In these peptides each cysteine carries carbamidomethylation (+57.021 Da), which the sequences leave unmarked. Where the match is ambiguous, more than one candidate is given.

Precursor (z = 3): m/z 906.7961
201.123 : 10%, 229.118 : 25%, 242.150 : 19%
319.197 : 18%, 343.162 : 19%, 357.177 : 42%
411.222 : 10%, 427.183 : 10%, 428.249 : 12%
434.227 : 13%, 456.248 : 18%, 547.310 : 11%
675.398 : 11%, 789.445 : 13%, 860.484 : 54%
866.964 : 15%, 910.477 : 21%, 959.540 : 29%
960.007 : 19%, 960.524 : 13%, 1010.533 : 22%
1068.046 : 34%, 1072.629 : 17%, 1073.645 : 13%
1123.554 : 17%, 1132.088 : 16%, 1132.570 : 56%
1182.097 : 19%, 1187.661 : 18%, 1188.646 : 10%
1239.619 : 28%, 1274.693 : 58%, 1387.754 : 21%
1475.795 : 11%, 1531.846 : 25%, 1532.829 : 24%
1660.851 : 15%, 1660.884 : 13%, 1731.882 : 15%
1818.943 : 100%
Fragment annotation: {"y3 +ATK": 319.197, "y4 +D": 434.227, "y5 +L": 547.310, "y6 +K": 675.398, "y7 +N": 789.445, "y8 +A": 860.484, "y9 +V": 959.540, "y10 +L": 1072.629, "y11 +D": 1187.661, "y12 +S": 1274.693, "y13 +L": 1387.754, "y15 +GS": 1531.846, "y16 +E": 1660.884, "y17 +A": 1731.882, "y18 +S": 1818.943, "y22(2+)": 1132.088, "b3 +GAL": 242.150, "b4 +D": 357.177, "b5 +V": 456.248, "y22-NH3(2+)": 1123.554, "a5": 428.249, "internal-TV": 201.123, "internal-LD": 229.118}
Candidate sequences:
* GALDVEDTVSAEGSLSDLVANKLDATK	very high, 99%
Formula: C114H192N30O46; Precursor error: +2.1 ppm; Share of listed intensity explained: 63%; Bond coverage: 18 of 26; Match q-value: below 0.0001; Protein match: Uncharacterized protein (SMACR_01567, A0A8S9A1I9); Position in protein: 623-649; Protein's organism: Sordaria macrospora; Precursor neutral mass: 2717.366 Da

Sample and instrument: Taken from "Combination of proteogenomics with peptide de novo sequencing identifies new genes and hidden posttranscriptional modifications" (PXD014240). The sample analysed here came from Sordaria macrospora. The sample: strain: R19027 (wild type); genotype: wild type; genome: PRJNA391581; material: mycelium; time: 7 days; medium: BMM liquid medium; method: trypsin digestion, pH 8. The peptides come from proteins digested with trypsin.